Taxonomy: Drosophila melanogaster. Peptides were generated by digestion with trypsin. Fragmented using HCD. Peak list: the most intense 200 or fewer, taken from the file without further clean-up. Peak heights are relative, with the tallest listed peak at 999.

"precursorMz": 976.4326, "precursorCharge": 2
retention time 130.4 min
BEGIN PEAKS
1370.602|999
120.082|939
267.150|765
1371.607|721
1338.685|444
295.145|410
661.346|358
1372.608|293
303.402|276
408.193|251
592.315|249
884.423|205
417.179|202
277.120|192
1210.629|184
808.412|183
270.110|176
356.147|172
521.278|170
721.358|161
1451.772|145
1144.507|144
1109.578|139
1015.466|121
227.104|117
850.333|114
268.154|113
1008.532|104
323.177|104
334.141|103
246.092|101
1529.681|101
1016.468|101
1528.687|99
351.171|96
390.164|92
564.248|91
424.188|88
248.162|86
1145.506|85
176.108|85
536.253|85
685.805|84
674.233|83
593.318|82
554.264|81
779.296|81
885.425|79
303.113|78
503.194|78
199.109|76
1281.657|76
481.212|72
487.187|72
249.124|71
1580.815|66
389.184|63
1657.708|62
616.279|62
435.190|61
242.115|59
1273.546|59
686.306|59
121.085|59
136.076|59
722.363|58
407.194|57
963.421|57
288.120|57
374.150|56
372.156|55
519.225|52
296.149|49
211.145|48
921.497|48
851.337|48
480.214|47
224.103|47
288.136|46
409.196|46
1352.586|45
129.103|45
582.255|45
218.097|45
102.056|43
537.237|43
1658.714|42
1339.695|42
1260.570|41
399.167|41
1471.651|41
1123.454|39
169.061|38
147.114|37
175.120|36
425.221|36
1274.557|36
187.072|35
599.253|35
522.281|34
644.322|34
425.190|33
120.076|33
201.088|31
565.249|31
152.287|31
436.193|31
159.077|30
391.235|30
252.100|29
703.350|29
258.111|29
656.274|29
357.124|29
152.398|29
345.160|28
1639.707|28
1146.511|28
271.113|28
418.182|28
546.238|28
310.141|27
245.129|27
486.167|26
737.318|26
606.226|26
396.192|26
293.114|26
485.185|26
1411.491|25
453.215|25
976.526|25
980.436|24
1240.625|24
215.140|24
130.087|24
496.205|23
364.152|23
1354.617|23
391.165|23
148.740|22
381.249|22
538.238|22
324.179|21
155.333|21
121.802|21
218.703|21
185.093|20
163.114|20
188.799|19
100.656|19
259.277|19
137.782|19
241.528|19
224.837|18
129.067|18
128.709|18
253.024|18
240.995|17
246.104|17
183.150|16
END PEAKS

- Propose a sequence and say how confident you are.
    FFEGTPEEMYEALC[+57.0215]TK - confident, 99%

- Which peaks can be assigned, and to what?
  {"1370.602": "y11", "120.082": "F immonium", "267.150": "a2", "1371.607": "y11 iso1", "295.145": "b2", "1372.608": "y11 iso2", "408.193": "y3", "592.315": "y5", "884.423": "y7", "277.120": "internal FE", "270.110": "internal EGT-18", "356.147": "internal PEE", "521.278": "y4", "721.358": "y6", "1144.507": "y9", "1015.466": "y8", "227.104": "internal PE", "268.154": "a2 iso1", "334.141": "internal FEG", "1016.468": "y8 iso1", "564.248": "b5-18", "424.188": "b3", "248.162": "y2", "1145.506": "y9 iso1", "685.805": "y11^2", "593.318": "y5 iso1", "554.264": "a5", "779.296": "internal PEEMYE", "885.425": "y7 iso1", "199.109": "internal TP", "481.212": "b4", "487.187": "internal PEEM", "249.124": "internal FE-28", "1657.708": "y14", "435.190": "internal FEGT", "1273.546": "y10", "686.306": "y11^2 iso1", "121.085": "F immonium iso1", "136.076": "Y immonium", "722.363": "y6 iso1", "288.120": "internal EGT", "296.149": "b2 iso1", "409.196": "y3 iso1", "1352.586": "y11-18", "129.103": "y1-18", "582.255": "b5", "102.056": "E immonium", "1658.714": "y14 iso1", "1471.651": "y12", "169.061": "internal EG-18", "147.114": "y1", "1274.557": "y10 iso1", "187.072": "internal EG", "522.281": "y4 iso1", "425.190": "b3 iso1", "201.088": "internal EA", "565.249": "b5-18 iso1", "436.193": "internal FEGT iso1", "159.077": "internal GT", "703.350": "y6-18", "345.160": "internal ALC[+57.0215]", "1639.707": "y14-18", "1146.511": "y9 iso2", "271.113": "internal EGT-18 iso1", "396.192": "a3", "293.114": "internal YE", "453.215": "a4", "130.087": "y1-17", "364.152": "internal YEA"}

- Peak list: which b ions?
  b2, b3, b4 and b5.

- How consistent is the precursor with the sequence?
  The calculated m/z is 976.4263, so the error is +6.5 ppm.